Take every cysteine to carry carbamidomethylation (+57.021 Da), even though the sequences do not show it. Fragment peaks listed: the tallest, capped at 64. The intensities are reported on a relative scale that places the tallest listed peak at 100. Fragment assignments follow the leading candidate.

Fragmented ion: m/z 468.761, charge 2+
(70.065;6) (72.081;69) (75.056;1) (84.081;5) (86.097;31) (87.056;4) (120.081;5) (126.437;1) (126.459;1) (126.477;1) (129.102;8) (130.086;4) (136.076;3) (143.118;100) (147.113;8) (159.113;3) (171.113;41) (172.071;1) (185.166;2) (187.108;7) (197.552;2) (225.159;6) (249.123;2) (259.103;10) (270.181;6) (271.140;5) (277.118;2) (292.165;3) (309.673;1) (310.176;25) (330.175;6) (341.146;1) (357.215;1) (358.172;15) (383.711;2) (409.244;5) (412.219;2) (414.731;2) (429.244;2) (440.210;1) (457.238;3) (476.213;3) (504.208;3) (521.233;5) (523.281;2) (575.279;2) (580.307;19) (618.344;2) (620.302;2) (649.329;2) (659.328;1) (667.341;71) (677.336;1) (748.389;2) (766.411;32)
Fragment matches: 147.113 y1+; 310.176 y2+; 409.244 y3+; 580.307 y5+; 667.341 y6+; 766.411 y7+; 383.711 y7++; 171.113 b2+; 270.181 b3+; 357.215 b4+; 129.102 y1-H2O+; 130.086 y1-NH3+; 292.165 y2-H2O+; 649.329 y6-H2O+; 143.118 a2+; 159.113 VS-CO internal; 172.071 GN internal; 187.108 VS internal; 259.103 SGN internal; 271.140 GNV internal; 358.172 VSGN internal; 72.081 immonium V; 84.081 immonium K-NH3; 86.097 immonium L/I; 87.056 immonium N; 136.076 immonium Y
Ranked matches: {"GLVSGNVYK": "firm, 99%"}
Molecular formula: C42H69N11O13; Cleavages seen: 6 of 8; Protein match: Amidohydrolase-related domain-containing protein (SMACR_09539, A0A8S9A0V4); Residues: 906-914; Taxon: Sordaria macrospora; Neutral mass: 935.507 Da; Termini: one end was not made by the enzyme

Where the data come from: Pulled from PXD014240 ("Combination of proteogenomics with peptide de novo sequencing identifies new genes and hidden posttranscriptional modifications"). The sample was prepared from Sordaria macrospora. The sample: strain: R19027 (wild type); genotype: wild type; genome: PRJNA391581; material: mycelium; time: 7 days; medium: BMM liquid medium; method: trypsin digestion, pH 8. Digested with trypsin.